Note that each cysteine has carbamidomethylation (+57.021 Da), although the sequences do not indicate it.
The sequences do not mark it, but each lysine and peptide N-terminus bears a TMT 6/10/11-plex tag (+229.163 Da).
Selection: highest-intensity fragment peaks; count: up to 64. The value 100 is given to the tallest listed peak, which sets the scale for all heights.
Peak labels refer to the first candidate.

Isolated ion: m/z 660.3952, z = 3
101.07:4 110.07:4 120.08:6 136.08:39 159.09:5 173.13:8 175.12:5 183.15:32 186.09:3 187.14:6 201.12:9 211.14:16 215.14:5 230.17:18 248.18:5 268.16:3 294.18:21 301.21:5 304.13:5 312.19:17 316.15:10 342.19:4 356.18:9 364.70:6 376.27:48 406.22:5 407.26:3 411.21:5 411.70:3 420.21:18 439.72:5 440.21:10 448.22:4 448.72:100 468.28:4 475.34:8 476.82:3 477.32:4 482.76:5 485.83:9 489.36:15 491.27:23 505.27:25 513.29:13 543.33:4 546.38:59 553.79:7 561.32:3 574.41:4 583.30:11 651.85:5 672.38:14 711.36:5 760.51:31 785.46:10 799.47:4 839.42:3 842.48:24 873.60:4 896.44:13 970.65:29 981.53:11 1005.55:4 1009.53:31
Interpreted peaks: y1 = 376.27 | y2 = 489.36 | y3 = 546.38 | y5 = 760.51 | y6 = 873.60 | y7 = 970.65 | y7 2+ = 485.83 | b2 = 468.28 | b3 = 583.30 | b4 = 711.36 | b4 2+ = 356.18 | b5 = 839.42 | b5 2+ = 420.21 | b6 = 896.44 | b6 2+ = 448.72 | b7 = 1009.53 | b7 2+ = 505.27 | b8 2+ = 553.79 | y7-H2O 2+ = 476.82 | b5-H2O 2+ = 411.21 | b5-NH3 2+ = 411.70 | b6-H2O 2+ = 439.72 | b6-NH3 2+ = 440.21 | b10-H2O 2+ = 651.85 | a7 = 981.53 | LP-CO internal = 183.15 | QG internal = 186.09 | IT-CO internal = 187.14 | LP internal = 211.14 | IT internal = 215.14 | GLP internal = 268.16 | PIT-H2O internal = 294.18 | PIT internal = 312.19 | Q immonium = 101.07 | H immonium = 110.07 | cleaved tag = 230.17 | y7-H2O 2+ 13C = 477.32
Proposed peptide: THN(+0.98)QQGLPITLGLK, very high
Mods: deamidation on N3; Chemical formula: C83[13C]8H153N21[15N]2O25; Theoretical neutral mass: 1978.1617 Da; Error: +1.0 ppm; Intensity explained: 71%; Cleavages seen: 11 of 13; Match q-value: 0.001

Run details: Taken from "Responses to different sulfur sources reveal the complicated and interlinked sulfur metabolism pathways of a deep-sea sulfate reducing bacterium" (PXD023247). Organism of origin: Oceanidesulfovibrio marinus. The peptides result from digestion with trypsin. Spectra were recorded on Q Exactive Plus using HCD fragmentation.